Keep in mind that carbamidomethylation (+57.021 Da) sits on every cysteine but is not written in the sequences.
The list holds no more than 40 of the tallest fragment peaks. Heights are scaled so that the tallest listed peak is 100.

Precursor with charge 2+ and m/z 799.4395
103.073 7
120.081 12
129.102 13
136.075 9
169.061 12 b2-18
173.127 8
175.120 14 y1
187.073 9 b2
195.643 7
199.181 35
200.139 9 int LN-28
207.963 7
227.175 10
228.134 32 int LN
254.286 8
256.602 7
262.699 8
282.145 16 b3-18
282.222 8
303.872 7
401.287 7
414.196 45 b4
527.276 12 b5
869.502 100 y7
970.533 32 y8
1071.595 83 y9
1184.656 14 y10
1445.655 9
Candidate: [+42.0106]-GSLNITTPGLQIWR
ID confidence: 40%
Precursor neutral mass: 1596.864 Da

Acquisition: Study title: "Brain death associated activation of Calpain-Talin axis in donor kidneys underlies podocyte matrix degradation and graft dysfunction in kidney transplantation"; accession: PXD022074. The sample under study is from Homo sapiens. Proteolytic enzyme: trypsin. Tandem mass spectra were obtained on Q Exactive HF.